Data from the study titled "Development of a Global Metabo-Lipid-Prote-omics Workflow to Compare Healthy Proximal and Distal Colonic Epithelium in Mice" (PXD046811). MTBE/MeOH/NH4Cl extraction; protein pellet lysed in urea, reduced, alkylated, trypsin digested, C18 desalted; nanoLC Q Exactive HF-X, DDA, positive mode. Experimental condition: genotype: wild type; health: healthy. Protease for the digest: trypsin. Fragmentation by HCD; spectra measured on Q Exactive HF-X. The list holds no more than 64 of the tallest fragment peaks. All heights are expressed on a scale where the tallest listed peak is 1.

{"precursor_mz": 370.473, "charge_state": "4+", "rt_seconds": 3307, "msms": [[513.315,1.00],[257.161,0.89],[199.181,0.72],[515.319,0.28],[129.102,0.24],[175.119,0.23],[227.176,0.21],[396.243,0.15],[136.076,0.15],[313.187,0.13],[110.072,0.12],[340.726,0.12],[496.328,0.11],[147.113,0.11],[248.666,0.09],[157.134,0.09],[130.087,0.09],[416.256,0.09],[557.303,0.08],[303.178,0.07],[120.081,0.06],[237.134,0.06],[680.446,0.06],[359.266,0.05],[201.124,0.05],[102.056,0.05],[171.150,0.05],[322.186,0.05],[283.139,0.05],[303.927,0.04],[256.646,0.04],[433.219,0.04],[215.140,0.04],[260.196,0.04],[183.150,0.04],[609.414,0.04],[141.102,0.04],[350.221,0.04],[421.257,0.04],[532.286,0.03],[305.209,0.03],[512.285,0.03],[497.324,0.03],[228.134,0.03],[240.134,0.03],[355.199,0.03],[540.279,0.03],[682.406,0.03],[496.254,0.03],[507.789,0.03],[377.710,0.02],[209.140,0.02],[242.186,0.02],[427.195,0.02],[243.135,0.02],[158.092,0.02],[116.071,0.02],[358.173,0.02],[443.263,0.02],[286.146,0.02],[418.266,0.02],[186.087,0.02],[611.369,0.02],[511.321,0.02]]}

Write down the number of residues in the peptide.
It contains 14 residues.

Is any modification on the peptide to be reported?
No reportable modification.

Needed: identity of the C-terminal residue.
K, lysine.

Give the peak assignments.
147.113 [y1] | 260.196 [y2] | 359.266 [y3] | 496.328 [y4] | 248.666 [y4²⁺] | 609.414 [y5] | 305.209 [y5²⁺] | 680.446 [y6] | 340.726 [y6²⁺] | 242.186 [b2] | 443.263 [b5] | 557.303 [b6] | 129.102 [y1-H2O] | 130.087 [y1-NH3] | 396.243 [y7-H2O²⁺] | 141.102 [b3-H2O²⁺] | 540.279 [b6-NH3] | 102.056 [imm(E)] | 110.072 [imm(H)]

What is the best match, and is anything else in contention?
* LKGSGNLEAIHVIK	very strong, 99%

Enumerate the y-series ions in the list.
y1, y2, y3, y4, y5 and y6.

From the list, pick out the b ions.
b2, b5 and b6.